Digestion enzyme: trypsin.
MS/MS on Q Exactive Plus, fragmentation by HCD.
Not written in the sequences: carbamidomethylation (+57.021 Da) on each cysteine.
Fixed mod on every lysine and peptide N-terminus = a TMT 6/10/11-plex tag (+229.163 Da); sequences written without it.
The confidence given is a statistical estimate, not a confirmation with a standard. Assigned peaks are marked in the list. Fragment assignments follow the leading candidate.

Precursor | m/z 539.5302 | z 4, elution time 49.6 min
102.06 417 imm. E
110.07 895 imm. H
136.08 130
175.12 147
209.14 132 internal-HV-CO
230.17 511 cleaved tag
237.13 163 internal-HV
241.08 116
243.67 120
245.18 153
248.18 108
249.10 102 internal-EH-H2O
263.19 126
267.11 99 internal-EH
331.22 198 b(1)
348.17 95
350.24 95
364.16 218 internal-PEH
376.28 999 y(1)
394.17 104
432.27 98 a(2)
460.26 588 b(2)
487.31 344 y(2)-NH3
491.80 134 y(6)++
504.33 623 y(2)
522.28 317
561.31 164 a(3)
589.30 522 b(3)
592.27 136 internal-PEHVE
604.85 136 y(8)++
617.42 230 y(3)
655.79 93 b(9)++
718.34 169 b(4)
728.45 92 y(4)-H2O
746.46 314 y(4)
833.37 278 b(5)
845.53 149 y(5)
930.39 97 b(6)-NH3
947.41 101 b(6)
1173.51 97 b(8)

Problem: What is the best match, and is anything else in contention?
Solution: TEEEDNPEHVEIQK
Confidence: 90%
Other contenders: none

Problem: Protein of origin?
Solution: U3 small nucleolar ribonucleoprotein protein MPP10 (Mphosph10, Q810V0), residues 486 to 499.

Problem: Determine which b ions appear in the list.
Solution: b1, b2, b3, b4, b5, b6, b8 and b9.

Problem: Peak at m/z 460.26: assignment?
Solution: The ion b(2) accounts for m/z 460.26: the first 2 residues (TE), charge 1+.